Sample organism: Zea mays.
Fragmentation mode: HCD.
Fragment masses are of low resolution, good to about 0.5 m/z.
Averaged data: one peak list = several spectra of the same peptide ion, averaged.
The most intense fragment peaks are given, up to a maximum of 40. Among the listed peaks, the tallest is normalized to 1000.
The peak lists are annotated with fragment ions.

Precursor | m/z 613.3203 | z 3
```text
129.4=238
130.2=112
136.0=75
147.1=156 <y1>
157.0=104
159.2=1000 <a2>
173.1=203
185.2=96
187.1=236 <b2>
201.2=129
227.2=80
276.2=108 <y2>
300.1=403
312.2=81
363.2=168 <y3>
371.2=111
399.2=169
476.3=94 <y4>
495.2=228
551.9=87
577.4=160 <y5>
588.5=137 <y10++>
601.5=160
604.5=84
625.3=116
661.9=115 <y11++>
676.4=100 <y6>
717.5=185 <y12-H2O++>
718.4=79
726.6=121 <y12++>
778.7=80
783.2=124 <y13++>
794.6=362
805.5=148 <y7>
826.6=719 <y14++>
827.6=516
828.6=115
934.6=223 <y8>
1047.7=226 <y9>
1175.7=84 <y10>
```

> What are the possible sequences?
SVSLEM[Oxidation]KLEEVTLSEK [very high]

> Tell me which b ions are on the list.
b2.